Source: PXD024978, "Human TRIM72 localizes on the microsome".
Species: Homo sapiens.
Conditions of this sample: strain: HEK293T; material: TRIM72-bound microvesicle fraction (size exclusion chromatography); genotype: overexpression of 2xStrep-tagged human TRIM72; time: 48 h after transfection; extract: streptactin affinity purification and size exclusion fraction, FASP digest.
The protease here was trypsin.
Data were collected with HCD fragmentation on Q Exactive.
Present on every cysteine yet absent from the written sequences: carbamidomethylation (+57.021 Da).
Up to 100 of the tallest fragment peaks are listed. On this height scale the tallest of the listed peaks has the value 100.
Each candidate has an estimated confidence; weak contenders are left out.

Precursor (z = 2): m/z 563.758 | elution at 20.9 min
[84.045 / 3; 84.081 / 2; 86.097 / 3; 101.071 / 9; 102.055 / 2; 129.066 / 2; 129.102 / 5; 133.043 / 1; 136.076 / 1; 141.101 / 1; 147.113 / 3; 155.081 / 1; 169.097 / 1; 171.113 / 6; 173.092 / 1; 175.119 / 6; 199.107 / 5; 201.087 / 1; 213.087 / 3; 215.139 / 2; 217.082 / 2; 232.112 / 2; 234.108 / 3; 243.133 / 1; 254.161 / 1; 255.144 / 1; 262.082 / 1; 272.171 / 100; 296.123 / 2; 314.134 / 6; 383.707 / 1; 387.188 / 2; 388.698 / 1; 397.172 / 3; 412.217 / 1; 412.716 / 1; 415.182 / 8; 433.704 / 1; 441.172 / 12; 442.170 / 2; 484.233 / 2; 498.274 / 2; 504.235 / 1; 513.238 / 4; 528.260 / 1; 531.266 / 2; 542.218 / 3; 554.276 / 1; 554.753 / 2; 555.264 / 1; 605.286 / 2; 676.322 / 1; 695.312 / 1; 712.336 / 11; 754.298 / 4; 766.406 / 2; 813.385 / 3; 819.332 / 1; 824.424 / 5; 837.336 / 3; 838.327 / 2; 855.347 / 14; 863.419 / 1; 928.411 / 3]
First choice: TPDTPNNDPR, confident, 99%
Formula: C45H71N15O19 | Calculated mass: 1125.5051 Da | Explained intensity: 71% | Cleavages seen: 6 of 9 | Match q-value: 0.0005 | Order not shown by the fragments: P5-D8
Peak annotations: 171.113 [a2], 175.119 [y1], 199.107 [b2], 213.087 [int(PD)], 217.082 [int(DT)], 254.161 [y2-H2O], 255.144 [y2-NH3], 272.171 [y2], 296.123 [b3-H2O], 314.134 [b3], 387.188 [a4], 397.172 [b4-H2O], 415.182 [b4], 441.172 [int(PNND)], 504.235 [y9-H2O^2+], 513.238 [y9^2+], 554.753 [p-H2O^2+], 695.312 [y6-NH3], 712.336 [y6], 813.385 [y7], 837.336 [b8-H2O], 838.327 [b8-NH3], 855.347 [b8], 928.411 [y8]